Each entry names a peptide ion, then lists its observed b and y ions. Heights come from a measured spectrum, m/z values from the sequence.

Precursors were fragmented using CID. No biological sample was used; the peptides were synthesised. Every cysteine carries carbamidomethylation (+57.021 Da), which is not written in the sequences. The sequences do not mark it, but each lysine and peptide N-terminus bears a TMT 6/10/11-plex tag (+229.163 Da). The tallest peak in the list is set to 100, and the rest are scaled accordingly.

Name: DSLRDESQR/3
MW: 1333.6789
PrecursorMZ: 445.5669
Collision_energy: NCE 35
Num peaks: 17
175.119 13 y1
303.178 2 y2
345.197 43 b1
351.211 19 b4++
390.210 24 y3
395.694 1 y6++
408.724 33 b5++
432.229 15 b2
452.236 1 y7++
473.246 29 b6++
495.752 100 y8++
516.762 13 b7++
519.252 21 y4
545.313 13 b3
580.791 29 b8++
634.279 17 y5
816.441 1 b5

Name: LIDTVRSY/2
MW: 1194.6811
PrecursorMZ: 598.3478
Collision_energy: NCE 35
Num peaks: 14
182.081 1 y1
269.113 3 y2
343.254 13 b1
425.214 2 y3
456.338 8 b2
464.295 34 b6++
507.811 14 b7++
524.283 3 y4
571.365 100 b3
625.330 93 y5
672.413 12 b4
740.357 10 y6
771.481 12 b5
853.441 17 y7

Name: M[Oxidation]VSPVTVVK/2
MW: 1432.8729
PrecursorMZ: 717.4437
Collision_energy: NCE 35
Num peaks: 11
376.276 50 y1
377.206 25 b1
475.344 25 y2
476.274 25 b2
563.306 50 b3
675.460 25 y4
871.581 100 y6
958.613 50 y7
959.543 25 b7
1057.682 25 y8
1058.612 50 b8

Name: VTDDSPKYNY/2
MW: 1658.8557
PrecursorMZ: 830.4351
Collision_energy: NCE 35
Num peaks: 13
329.239 12 b1
430.286 6 b2
545.313 52 b3
601.345 20 b7++
660.340 100 b4
682.877 21 b8++
739.898 62 b9++
747.372 12 b5
913.498 21 y5
1000.530 94 y6
1115.557 47 y7
1230.584 8 y8
1331.632 24 y9